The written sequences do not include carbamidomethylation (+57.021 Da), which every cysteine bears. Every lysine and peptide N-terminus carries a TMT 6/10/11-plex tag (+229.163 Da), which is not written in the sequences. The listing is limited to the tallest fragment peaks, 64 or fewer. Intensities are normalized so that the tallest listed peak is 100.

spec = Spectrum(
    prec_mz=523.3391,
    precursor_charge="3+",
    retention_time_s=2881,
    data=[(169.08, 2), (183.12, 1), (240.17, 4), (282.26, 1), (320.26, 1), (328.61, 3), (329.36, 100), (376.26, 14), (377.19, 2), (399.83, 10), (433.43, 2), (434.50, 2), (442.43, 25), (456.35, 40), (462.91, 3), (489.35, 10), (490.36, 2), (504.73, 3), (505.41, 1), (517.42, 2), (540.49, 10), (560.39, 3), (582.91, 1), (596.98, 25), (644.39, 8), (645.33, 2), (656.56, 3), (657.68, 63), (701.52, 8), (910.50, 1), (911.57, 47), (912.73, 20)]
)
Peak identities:
y4(2+): 329.36
y1: 376.26
y1 iso1: 377.19
b6(2+): 399.83
y6(2+): 434.50
b7(2+): 456.35
y7(2+): 462.91
y2: 489.35
y2 iso1: 490.36
b8(2+): 504.73
b9(2+): 540.49
y3: 560.39
b10(2+): 596.98
b4: 644.39
b4 iso1: 645.33
y4: 657.68
b5: 701.52
b7: 911.57
b7 iso1: 912.73
Sequences that fit:
  IMGIGPIPAIK, very high
Formula: C68[13C]8H132N14[15N]2O16S
Theoretical neutral mass: 1566.9937 Da
Precursor mass error: +1.1 ppm
Explained intensity: 89%
Backbone bonds with an ion: 7 of 10
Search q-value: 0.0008
Taxon: Homo sapiens
Observed mass: 1566.995 Da
Cleavage: one end was not made by the enzyme

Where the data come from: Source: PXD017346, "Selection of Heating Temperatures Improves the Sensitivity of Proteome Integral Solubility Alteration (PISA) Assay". The sample was obtained from Homo sapiens. Experimental condition: material: cell line lysate. The sample was digested using trypsin. Mass spectrometer: Orbitrap Fusion. Fragmentation method: CID. Fragment tolerance: 0.5 m/z.